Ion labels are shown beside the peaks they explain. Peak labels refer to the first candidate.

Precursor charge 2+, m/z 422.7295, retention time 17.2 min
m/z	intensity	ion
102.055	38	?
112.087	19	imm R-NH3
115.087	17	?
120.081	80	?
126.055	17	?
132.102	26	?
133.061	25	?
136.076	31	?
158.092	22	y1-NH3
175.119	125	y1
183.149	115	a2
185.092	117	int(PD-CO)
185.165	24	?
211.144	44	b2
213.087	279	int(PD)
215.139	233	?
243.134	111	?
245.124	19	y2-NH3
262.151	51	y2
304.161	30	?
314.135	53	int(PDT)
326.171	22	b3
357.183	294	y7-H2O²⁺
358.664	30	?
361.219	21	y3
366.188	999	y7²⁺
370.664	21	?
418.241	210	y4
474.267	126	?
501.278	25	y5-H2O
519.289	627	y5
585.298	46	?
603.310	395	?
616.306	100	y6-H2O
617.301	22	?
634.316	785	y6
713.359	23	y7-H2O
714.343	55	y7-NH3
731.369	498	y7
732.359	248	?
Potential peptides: {"LPDTGVSR": "near certain"}
Modifications: none
Formula: C35H61N11O13
Mass error: -0.7 ppm
Explained intensity: 75%
Bond coverage: 7 of 7
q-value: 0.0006
Source protein: FHA domain-containing protein FhaA (fhaA, P71590)
Species: Mycobacterium tuberculosis
Measured neutral mass: 843.444 Da
Residues whose order the peaks leave open: none

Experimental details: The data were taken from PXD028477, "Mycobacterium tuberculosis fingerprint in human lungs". The study covers Homo sapiens and Mycobacterium tuberculosis H37Rv. EBC lyophilised; 35 µg protein in 5% SDS, TCEP/chloroacetamide, S-Trap trypsin digestion; nanoLC C18 50 cm, 60 min gradient, Q Exactive HF-X DDA top12 HCD; Mascot search against human and M. tuberculosis H37Rv. The sample: material: exhaled breath condensate; extract: total protein, trypsin digest. The sample was digested using trypsin. What were the spectra measured on? Q Exactive HF-X.